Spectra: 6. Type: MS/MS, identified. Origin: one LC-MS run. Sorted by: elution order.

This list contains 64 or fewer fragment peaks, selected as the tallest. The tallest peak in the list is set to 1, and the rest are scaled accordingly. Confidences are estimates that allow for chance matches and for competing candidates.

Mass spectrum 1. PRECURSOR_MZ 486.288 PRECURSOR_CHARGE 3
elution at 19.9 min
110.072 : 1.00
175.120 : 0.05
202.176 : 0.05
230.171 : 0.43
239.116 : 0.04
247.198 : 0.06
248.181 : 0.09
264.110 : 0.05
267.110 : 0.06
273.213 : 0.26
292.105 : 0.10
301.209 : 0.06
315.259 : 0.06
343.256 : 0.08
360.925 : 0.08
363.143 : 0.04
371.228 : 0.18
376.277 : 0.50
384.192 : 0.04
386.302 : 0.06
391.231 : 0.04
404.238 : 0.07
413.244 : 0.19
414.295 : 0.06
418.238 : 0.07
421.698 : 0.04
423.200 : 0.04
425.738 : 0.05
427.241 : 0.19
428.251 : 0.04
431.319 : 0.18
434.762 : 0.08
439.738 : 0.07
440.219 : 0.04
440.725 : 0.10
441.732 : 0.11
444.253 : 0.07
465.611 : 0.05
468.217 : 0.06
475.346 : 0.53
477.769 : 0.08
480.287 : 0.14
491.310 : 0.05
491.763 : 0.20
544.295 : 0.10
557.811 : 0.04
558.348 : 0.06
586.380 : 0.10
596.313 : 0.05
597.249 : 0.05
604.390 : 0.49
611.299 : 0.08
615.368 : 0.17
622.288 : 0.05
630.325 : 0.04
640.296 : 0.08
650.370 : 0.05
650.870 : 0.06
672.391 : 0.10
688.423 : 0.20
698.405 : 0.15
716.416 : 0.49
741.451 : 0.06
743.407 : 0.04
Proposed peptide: (tmt)-LGTGGTHEVK(tmt)
Conf.: firm, 99%
Alternative assignments: -
Intensity explained: 63%
Protein match: Microtubule-associated serine/threonine-protein kinase 3 (Mast3, Q3U214)
Fragment matches: 110.072 -> H immonium, 230.171 -> tag ion, 239.116 -> internal TH, 267.110 -> internal HE, 315.259 -> a1, 343.256 -> b1, 371.228 -> y4^2, 376.277 -> y1, 418.238 -> b7-H2O^2, 427.241 -> b7^2, 475.346 -> y2, 480.287 -> parent-H2O^3, 491.763 -> b8^2, 557.811 -> y9^2, 558.348 -> b4, 586.380 -> y3-H2O, 604.390 -> y3, 615.368 -> b5, 688.423 -> a6, 698.405 -> b6-H2O, 716.416 -> b6, 741.451 -> y4

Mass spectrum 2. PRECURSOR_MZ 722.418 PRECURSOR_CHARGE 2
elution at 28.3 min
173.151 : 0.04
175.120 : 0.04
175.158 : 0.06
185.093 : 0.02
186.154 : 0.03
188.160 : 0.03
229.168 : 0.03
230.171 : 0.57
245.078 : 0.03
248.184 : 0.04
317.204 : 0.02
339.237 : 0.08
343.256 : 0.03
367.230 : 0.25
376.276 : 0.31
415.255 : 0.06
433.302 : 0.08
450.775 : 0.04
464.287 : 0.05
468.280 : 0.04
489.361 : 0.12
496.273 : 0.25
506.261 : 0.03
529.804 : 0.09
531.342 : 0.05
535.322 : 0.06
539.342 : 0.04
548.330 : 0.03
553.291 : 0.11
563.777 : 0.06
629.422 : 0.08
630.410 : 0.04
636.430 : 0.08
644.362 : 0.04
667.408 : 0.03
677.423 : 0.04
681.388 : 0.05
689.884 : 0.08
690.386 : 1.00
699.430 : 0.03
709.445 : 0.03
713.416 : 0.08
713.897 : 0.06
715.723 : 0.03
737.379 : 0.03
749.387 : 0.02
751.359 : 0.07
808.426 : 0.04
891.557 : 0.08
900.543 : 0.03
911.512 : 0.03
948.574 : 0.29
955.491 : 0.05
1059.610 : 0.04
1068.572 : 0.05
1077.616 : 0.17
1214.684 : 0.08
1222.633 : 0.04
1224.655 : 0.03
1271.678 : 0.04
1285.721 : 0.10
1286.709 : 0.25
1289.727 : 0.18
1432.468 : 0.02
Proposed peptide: (tmt)-HEGPSAFLK(tmt)
Conf.: firm, 99%
Alternative assignments: -
Intensity explained: 43%
Protein match: Mitochondrial glutamate carrier 1 (Slc25a22, Q9D6M3)
Fragment matches: 230.171 -> tag ion, 339.237 -> a1, 367.230 -> b1, 376.276 -> y1, 468.280 -> a2, 489.361 -> y2, 496.273 -> b2, 553.291 -> b3, 636.430 -> y3, 713.416 -> parent-H2O^2, 737.379 -> b5, 891.557 -> y6, 948.574 -> y7, 955.491 -> b7, 1059.610 -> y8-H2O, 1068.572 -> b8, 1077.616 -> y8

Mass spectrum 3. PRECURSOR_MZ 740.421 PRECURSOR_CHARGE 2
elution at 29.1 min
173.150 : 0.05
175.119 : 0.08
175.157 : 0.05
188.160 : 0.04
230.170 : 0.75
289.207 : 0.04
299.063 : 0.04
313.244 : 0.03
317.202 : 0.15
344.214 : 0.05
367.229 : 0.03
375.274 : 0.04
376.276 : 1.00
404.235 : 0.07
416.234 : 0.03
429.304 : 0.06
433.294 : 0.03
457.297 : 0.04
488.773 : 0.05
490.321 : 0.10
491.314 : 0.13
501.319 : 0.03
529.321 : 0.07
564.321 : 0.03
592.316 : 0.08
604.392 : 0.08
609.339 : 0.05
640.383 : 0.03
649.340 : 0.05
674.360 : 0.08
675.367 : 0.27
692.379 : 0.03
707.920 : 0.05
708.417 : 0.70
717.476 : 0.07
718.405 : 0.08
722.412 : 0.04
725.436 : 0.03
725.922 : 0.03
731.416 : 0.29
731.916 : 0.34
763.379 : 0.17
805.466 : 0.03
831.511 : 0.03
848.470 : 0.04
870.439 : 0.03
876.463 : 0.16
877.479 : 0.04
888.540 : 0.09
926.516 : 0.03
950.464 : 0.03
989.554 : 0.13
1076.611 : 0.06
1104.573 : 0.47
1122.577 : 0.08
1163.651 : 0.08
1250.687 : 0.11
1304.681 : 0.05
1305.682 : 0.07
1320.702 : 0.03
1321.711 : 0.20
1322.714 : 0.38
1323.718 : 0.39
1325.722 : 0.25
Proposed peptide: (tmt)-SSSTGNLLDK(tmt)
Conf.: firm, 99%
Alternative assignments: -
Intensity explained: 51%
Protein match: BAR/IMD domain-containing adapter protein 2 (Baiap2, Q8BKX1)
Fragment matches: 230.170 -> tag ion, 289.207 -> a1, 317.202 -> b1, 376.276 -> y1, 404.235 -> b2, 564.321 -> a4, 592.316 -> b4, 604.392 -> y3, 649.340 -> b5, 717.476 -> y4, 731.416 -> parent-H2O^2, 731.916 -> parent-NH3^2, 763.379 -> b6, 831.511 -> y5, 848.470 -> a7, 876.463 -> b7, 888.540 -> y6, 989.554 -> b8, 1076.611 -> y8, 1104.573 -> b9, 1163.651 -> y9

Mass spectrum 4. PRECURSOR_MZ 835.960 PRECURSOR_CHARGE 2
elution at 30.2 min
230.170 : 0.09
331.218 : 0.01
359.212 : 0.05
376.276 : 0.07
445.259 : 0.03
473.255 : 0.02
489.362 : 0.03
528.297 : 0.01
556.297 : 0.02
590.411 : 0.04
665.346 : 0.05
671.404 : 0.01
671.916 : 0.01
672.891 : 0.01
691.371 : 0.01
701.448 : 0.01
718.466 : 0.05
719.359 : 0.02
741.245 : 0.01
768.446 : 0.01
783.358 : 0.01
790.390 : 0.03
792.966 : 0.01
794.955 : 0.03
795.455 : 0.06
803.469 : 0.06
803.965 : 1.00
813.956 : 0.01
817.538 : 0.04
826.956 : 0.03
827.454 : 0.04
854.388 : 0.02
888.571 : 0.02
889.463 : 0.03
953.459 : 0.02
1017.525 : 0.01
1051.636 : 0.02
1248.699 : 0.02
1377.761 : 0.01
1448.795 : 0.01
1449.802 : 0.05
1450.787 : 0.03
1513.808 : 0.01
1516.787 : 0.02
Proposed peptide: (tmt)-ENM(ox)YAVQTLK(tmt)
Conf.: firm, 99%
Alternative assignments: -
Intensity explained: 77%
Protein match: Epsin-1 (Epn1, Q80VP1)
Fragment matches: 230.170 -> tag ion, 331.218 -> a1, 359.212 -> b1, 376.276 -> y1, 445.259 -> a2, 473.255 -> b2, 489.362 -> y2, 590.411 -> y3, 718.466 -> y4, 719.359 -> b4-CH4SO, 783.358 -> b4, 790.390 -> b5-CH4SO, 803.965 -> parent-CH4SO^2, 817.538 -> y5, 826.956 -> parent-H2O^2, 827.454 -> parent-NH3^2, 854.388 -> b5, 888.571 -> y6, 889.463 -> b6-CH4SO, 953.459 -> b6, 1017.525 -> b7-CH4SO, 1051.636 -> y7

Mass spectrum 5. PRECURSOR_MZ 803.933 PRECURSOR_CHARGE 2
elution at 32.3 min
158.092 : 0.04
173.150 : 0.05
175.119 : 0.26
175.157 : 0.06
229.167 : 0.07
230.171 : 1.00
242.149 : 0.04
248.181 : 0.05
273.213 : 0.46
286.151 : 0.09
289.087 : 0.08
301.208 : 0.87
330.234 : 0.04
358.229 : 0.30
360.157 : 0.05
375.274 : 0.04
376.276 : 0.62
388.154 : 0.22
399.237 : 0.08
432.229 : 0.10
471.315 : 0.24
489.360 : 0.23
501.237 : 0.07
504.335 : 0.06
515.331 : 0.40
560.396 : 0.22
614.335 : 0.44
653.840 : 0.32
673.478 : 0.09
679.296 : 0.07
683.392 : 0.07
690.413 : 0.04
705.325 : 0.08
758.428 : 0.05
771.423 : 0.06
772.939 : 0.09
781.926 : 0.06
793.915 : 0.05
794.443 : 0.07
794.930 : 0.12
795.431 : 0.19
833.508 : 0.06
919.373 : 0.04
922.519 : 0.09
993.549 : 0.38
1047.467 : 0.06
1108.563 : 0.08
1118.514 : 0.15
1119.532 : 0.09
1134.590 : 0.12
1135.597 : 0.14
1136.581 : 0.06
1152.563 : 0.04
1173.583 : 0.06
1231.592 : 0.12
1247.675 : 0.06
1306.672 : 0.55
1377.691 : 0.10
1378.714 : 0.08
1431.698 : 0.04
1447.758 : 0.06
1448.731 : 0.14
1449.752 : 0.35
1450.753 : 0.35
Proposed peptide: (tmt)-APTDC(cam)C(cam)LALK(tmt)
Conf.: firm, 99%
Alternative assignments: -
Intensity explained: 58%
Protein match: Ras association (RalGDS/AF-6) and pleckstrin homology domains 1 (Raph1, F2Z3U3)
Fragment matches: 230.171 -> tag ion, 273.213 -> a1, 301.208 -> b1, 376.276 -> y1, 471.315 -> a3, 489.360 -> y2, 560.396 -> y3, 614.335 -> b4, 653.840 -> y9^2, 673.478 -> y4, 794.930 -> parent-H2O^2, 795.431 -> parent-NH3^2, 833.508 -> y5, 993.549 -> y6, 1047.467 -> b7, 1108.563 -> y7, 1118.514 -> b8, 1231.592 -> b9, 1306.672 -> y9

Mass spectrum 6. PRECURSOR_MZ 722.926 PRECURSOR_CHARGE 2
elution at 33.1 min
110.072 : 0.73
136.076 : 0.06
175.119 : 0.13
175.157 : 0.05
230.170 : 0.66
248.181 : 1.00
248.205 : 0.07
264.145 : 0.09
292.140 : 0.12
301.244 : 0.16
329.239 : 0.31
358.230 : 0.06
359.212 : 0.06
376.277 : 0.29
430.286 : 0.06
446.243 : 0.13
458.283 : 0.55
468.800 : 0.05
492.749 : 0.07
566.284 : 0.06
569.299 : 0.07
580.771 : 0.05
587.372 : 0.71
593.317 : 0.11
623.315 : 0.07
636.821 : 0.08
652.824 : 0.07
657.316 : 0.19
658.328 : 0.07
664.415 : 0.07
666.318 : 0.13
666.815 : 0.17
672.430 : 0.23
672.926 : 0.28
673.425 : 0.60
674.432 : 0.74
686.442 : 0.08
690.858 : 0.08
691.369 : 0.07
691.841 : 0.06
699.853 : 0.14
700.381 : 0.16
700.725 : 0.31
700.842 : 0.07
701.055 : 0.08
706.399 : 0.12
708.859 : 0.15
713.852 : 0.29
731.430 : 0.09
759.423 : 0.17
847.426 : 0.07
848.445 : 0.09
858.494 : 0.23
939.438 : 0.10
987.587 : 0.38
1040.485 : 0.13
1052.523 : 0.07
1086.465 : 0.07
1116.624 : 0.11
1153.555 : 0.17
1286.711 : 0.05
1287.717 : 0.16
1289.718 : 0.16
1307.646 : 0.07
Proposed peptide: (tmt)-VEPGFVPNK(tmt)
Conf.: good, 95%
Alternative assignments: -
Intensity explained: 31%
Protein match: Serine/threonine-protein kinase 32C (Stk32c, Q8QZV4)
Fragment matches: 230.170 -> tag ion, 301.244 -> a1, 329.239 -> b1, 376.277 -> y1, 430.286 -> a2, 458.283 -> b2, 587.372 -> y3, 686.442 -> y4, 731.430 -> a5, 759.423 -> b5, 858.494 -> b6, 987.587 -> y7, 1116.624 -> y8

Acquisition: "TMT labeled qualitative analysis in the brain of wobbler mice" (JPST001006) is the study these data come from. Organism: Mus musculus. Experimental condition: material: brain; tmt mix: wobbler and wild type; fraction: 12. The protease here was trypsin. Acquisition instrument: Q Exactive.